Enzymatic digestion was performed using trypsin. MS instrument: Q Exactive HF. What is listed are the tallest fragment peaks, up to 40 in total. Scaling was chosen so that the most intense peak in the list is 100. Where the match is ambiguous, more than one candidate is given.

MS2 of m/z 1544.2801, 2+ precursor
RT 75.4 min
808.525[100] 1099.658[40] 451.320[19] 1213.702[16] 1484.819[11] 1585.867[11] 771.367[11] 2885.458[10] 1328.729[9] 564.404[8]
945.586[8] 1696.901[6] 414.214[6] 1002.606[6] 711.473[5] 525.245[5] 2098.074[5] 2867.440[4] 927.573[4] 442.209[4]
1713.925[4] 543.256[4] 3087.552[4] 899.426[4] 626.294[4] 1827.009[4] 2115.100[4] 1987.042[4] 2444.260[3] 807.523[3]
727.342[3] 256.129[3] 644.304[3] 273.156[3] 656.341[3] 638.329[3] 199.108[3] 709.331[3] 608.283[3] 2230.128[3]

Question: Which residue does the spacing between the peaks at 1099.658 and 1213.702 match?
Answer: That is a gap of 114.044, so it matches asparagine (N) (residue mass 114.043).

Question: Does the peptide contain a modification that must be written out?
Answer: Yes, modified as follows: carbamidomethylation on C11 and a TMTpro tag on K25.

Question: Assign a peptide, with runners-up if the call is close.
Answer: TTPTGWTLDQC(cam)IQTGVDNPGHPFIK(tmtpro)
How sure: 0.99

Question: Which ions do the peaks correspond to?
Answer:
199.108: internal TP
256.129: internal PTG
442.209: internal PTGW
451.320: y1
543.256: internal PTGWT
564.404: y2
626.294: b6-H2O
644.304: b6
656.341: internal PTGWTL
711.473: y3
727.342: b7-H2O
808.525: y4
945.586: y5
1002.606: y6
1099.658: y7
1213.702: y8
1328.729: y9
1484.819: y11
1585.867: y12
1696.901: y13-NH3
1713.925: y13
1827.009: y14
1987.042: y15
2098.074: y16-NH3
2115.100: y16
2230.128: y17
2444.260: y19
2867.440: y23-H2O
2885.458: y23
3087.552: parent

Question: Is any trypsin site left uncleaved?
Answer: Missed cleavages: none.